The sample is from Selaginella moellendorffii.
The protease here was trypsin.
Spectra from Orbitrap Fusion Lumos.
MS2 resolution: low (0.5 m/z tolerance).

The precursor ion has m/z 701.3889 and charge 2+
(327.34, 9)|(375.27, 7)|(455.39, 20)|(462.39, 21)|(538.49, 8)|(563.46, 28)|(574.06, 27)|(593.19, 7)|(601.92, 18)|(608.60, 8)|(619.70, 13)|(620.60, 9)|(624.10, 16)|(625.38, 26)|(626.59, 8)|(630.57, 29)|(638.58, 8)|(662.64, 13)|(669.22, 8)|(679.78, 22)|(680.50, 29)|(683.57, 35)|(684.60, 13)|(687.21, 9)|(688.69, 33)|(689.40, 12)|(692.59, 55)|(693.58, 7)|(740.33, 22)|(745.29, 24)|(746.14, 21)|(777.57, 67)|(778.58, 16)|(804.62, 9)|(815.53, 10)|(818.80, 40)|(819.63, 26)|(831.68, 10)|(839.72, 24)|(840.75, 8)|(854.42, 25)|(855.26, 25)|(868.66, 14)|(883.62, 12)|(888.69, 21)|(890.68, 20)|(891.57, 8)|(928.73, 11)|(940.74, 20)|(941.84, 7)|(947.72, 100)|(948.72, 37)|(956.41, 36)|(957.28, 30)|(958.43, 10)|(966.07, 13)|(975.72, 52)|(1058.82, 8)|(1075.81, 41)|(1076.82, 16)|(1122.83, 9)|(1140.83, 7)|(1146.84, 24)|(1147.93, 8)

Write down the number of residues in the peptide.
Residue count: 14.

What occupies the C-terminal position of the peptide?
Arginine [R].

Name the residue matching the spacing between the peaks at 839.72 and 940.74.
gap=101.02; residue=threonine (T); residue mass=101.05

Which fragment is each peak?
327.34: b4+, 375.27: y3+, 455.39: b5+, 462.39: y4+, 538.49: y10++, 563.46: y5+, 574.06: y11++, 608.60: b7-NH3+, 625.38: b7+, 630.57: y12++, 662.64: y6+, 692.59: prec-H2O++, 777.57: y7+, 778.58: y7+ isotope, 839.72: b9+, 840.75: b9+ isotope, 890.68: y8+, 891.57: y8+ isotope, 940.74: b10+, 941.84: b10+ isotope, 947.72: y9+, 948.72: y9+ isotope, 1058.82: y10-NH3+, 1075.81: y10+, 1076.82: y10+ isotope, 1122.83: b12-H2O+, 1140.83: b12+, 1146.84: y11+, 1147.93: y11+ isotope

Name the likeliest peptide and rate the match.
1. AAIAQGIDVTSLSR (almost certain, 99%)

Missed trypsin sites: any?
Missed sites: 0.

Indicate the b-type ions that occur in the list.
b4, b5, b7, b9, b10 and b12.

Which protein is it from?
NAD(P)-binding domain-containing protein (SELMODRAFT_152670, D8S5H8), residues 39 to 52 (shared; other genes: 1).